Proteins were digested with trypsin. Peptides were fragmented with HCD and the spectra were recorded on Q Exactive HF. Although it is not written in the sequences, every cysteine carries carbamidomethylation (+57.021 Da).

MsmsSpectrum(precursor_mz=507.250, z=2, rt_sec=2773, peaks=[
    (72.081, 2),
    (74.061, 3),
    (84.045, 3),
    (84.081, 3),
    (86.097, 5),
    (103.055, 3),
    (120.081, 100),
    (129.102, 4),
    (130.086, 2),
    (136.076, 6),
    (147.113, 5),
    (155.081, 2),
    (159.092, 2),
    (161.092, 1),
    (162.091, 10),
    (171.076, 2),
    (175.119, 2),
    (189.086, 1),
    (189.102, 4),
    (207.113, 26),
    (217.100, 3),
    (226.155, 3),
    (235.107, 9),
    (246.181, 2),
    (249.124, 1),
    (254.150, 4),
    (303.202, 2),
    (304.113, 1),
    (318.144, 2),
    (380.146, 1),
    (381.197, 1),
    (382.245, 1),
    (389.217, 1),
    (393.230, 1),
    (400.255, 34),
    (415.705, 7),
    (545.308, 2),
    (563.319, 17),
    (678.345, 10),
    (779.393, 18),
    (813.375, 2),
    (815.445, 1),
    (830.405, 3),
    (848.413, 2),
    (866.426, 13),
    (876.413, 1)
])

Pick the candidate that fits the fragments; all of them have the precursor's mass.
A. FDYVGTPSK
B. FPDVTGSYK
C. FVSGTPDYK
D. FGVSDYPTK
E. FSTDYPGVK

Answer E: FSTDYPGVK. b and y ions that find a matching peak: 2 for A, 2 for B, 2 for C, 2 for D and 9 for E.

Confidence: very high, 99%
Peak labels: 72.081: imm. V; 74.061: imm. T; 84.081: imm. K-NH3; 120.081: imm. F; 129.102: y1-H2O; 130.086: y1-NH3; 136.076: imm. Y; 147.113: y1; 155.081: internal PG; 161.092: internal ST-CO; 171.076: internal ST-H2O; 189.086: internal ST; 207.113: a2; 217.100: b2-H2O; 235.107: b2; 246.181: y2; 254.150: internal PGV; 303.202: y3; 304.113: internal STD; 318.144: b3-H2O; 380.146: internal TDY; 381.197: y7-H2O(2+); 382.245: y4-H2O; 400.255: y4; 563.319: y5; 678.345: y6; 779.393: y7; 848.413: y8-H2O; 866.426: y8